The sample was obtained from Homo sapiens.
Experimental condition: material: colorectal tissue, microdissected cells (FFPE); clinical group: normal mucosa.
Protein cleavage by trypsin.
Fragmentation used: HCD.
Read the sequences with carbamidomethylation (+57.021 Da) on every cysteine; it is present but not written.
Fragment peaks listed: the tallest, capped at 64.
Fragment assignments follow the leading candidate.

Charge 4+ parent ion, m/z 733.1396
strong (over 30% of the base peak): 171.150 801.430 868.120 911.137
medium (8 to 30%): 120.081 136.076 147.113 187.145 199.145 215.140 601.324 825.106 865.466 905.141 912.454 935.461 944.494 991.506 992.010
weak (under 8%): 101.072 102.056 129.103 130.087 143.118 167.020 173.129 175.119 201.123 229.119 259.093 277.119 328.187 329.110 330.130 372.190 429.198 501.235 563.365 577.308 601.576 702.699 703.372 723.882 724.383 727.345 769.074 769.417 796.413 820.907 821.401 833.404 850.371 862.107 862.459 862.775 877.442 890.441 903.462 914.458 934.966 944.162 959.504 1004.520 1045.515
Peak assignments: 911.137 y25^3 | 171.150 a2 | 801.430 y22^3 | 868.120 y24^3 | 825.106 y23^3 | 199.145 b2 | 120.081 immonium F | 944.494 y26^3 M+1 | 865.466 y16^2 | 229.119 int(VE) | 944.162 y26^3 | 201.123 int(SI) | 577.308 y16^3 | 102.056 immonium E | 328.187 b3 | 175.119 y1 | 173.129 int(SI-28) | 429.198 int(VEEA) | 914.458 y17-17^2 | 259.093 int(EE) | 769.074 y21^3 | 101.072 immonium Q | 330.130 int(EEA) | 820.907 b15-17^2
Peptide matches:
  VVEEAPSIFLDAETRRAMGEQAVALAR | 90%
Molecular formula: C126H209N37O41S
Mass error: +5.6 ppm
Intensity explained: 60%
Cleavages seen: 8 of 26
Protein match: Propionyl-CoA carboxylase alpha chain, mitochondrial (PCCA, P05165)
Residues: 299-325
Taxon: Homo sapiens
Residues the ladder does not order: S7-D11, A12-A26